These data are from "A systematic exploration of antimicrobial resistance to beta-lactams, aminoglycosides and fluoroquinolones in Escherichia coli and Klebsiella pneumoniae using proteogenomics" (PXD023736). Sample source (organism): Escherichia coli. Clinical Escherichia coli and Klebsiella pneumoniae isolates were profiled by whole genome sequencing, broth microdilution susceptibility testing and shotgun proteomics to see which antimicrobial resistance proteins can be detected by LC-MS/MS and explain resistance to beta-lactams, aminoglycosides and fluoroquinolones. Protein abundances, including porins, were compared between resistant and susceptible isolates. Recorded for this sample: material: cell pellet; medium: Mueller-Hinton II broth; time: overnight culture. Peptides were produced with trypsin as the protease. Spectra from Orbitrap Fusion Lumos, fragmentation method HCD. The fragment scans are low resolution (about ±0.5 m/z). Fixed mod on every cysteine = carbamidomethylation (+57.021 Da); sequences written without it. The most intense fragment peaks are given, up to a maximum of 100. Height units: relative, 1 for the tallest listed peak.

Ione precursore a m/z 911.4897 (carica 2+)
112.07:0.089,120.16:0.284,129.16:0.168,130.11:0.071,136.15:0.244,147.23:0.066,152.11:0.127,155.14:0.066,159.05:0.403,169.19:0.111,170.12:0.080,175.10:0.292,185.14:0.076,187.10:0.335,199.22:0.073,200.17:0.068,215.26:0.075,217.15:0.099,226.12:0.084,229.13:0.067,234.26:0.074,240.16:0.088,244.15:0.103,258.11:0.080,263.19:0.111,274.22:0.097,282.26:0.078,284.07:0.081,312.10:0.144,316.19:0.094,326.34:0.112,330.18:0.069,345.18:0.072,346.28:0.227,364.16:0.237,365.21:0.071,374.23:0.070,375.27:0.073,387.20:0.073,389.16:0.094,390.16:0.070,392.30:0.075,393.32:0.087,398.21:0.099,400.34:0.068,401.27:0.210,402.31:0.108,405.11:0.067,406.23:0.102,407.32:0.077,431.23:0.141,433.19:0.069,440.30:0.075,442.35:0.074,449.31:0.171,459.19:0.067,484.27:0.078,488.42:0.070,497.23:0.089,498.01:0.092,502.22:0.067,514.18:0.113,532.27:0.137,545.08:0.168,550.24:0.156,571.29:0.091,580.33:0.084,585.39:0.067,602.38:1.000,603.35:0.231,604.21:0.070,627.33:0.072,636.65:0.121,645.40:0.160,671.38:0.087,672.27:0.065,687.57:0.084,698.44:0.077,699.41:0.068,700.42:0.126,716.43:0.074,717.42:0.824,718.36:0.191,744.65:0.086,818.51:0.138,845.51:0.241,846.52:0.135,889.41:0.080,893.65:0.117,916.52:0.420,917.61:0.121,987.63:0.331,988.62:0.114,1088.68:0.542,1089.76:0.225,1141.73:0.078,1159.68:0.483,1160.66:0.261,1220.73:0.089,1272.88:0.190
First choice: SVFDTLATAAKN[+0.9840]GTAVVR
Conf.: fairly high
Could also be: none
Theoretical neutral mass: 1820.9632 Da
Share of listed intensity explained: 58%
From protein: asparaginase (ansB, A0A9Q6ZPE1)
Residues: 274-291
Organism: Escherichia coli
Precursor neutral mass: 1820.965 Da
Annotated peaks:
175.10	y1
274.22	y2
602.38	y6
717.42	y7
845.51	y8
916.52	y9
987.63	y10
1088.68	y11
545.08	y11^2
1159.68	y12
580.33	y12^2
1272.88	y13
687.57	y14^2
187.10	b2
449.31	b4
550.24	b5
1220.73	b12
585.39	y6-NH3
700.42	y7-NH3
1141.73	y12-H2O
169.19	b2-H2O
316.19	b3-H2O
431.23	b4-H2O
532.27	b5-H2O
645.40	b6-H2O
716.43	b7-H2O
159.05	a2
120.16	imm F
603.35	y6 13C
718.36	y7 13C
846.52	y8 13C
917.61	y9 13C
988.62	y10 13C
1089.76	y11 13C
1160.66	y12 13C